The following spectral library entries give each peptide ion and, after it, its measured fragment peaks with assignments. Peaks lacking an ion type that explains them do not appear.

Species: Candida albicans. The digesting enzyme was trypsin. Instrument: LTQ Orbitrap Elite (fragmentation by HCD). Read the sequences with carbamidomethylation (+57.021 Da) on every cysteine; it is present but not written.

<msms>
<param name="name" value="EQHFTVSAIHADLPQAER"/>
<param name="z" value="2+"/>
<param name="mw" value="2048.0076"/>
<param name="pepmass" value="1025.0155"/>
<MZ>110.072 175.120 257.141 285.136 377.159 395.169 514.243 524.228 542.238 583.290 600.313 625.276 643.286 713.398 724.345 742.356 811.380 827.937 828.428 882.414 896.466 899.463 1013.509 1016.013 1036.522 1149.607 1220.645 1307.677 1336.636 1406.747 1507.793 1654.866</MZ>
<relInt>0.769 0.281 0.117 0.260 0.451 0.981 0.134 0.154 0.340 0.088 0.489 0.252 0.233 1.000 0.266 0.168 0.132 0.093 0.284 0.180 0.350 0.345 0.132 0.337 0.680 0.314 0.254 0.728 0.121 0.277 0.510 0.250</relInt>
<assignment>"imm. H" "y1" "int. HF-28" "int. HF" "b3-18" "b3" "a4" "b4-18" "b4" "y5-17" "y5" "b5-18" "b5" "y6" "b6-18" "b6" "b7-18" "y15^2+" "y7" "b8-18" "y16^2+" "y8" "b9" "precursor-18^2+" "y9" "y10" "y11" "y12" "b12" "y13" "y14" "y15"</assignment>
</msms>
Confidence: 99%

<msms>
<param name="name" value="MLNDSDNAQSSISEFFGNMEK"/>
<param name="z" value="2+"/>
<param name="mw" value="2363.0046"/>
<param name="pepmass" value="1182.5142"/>
<MZ>101.072 104.054 120.082 129.103 130.087 147.113 217.138 228.135 230.079 245.132 258.146 359.178 407.199 432.139 474.205 521.244 561.234 578.264 676.269 725.329 861.343 872.402 1001.450 1088.477 1201.546 1288.586 1289.589 1375.628 1486.635 1503.664 1574.712</MZ>
<relInt>0.165 0.470 0.492 0.354 0.198 0.244 0.695 0.167 0.304 0.201 0.192 0.190 0.192 0.197 0.215 0.252 0.177 1.000 0.223 0.838 0.303 0.613 0.189 0.947 0.268 0.324 0.359 0.697 0.329 0.361 0.160</relInt>
<assignment>"imm. Q" "imm. M" "imm. F" "y1-18" "y1-17" "y1" "a2" "int. LN" "int. ND" "b2" "y2-18" "b3" "y3" "int. NDSD" "b4" "y4" "b5" "y5" "b6" "y6" "b8" "y7" "y8" "y9" "y10" "y11" "y11 isotope" "y12" "y13-17" "y13" "y14"</assignment>
</msms>
Confidence: 99%

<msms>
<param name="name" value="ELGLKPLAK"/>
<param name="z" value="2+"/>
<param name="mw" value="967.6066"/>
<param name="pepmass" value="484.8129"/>
<MZ>102.056 129.103 130.087 147.114 215.140 218.151 225.124 282.182 363.750 410.278 420.293 428.290 475.809 556.386</MZ>
<relInt>0.114 1.000 0.302 0.415 0.547 0.182 0.124 0.100 0.066 0.083 0.062 0.387 0.133 0.100</relInt>
<assignment>"a1" "y1-18" "y1-17" "y1" "a2" "y2" "b2-18" "int. PLA" "y7^2+" "y4-18" "y8^2+" "y4" "precursor-18^2+" "y5"</assignment>
</msms>
Confidence: 99%